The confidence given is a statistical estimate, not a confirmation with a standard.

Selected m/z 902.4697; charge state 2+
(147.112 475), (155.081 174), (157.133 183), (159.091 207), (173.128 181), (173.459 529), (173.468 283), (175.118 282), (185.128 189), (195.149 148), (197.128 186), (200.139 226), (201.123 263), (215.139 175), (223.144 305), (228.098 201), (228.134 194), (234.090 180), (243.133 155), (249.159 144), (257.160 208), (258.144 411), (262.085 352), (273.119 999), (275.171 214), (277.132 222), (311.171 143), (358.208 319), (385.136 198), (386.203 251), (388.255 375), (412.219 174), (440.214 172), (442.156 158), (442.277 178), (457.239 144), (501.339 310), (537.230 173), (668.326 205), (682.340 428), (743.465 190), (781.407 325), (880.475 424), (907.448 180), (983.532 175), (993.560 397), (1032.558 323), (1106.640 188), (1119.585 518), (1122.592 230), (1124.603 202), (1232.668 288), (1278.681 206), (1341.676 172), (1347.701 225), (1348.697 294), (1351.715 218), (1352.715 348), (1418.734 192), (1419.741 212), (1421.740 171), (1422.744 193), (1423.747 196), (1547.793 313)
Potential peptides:
- TGNLADLSSSDLELLQK 0.99
Formula: C76H130N20O30
Error: -0.7 ppm
Matched intensity: 38%
Bonds covered: 11 of 16
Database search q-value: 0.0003
Order not fixed by the main ion series: T1-N3, S9-D11, L12-E13
Ion assignments:
ion	m/z
y1	147.11
y2	275.17
y3	388.26
y4	501.34
y6	743.47
y9	1032.56
y10	1119.59
y11	1232.67
y12	1347.70
y13	1418.73
b3	273.12
b4	386.20
b5	457.24
y2-18	257.16
y2-17	258.14
b5-17	440.21
b7-17	668.33
a4	358.21
y12 isotope	1348.70
y13 isotope	1419.74

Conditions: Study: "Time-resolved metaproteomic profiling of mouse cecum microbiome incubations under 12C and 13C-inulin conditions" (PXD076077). Cleavage enzyme: trypsin. Spectra from Orbitrap Fusion, fragmentation method HCD.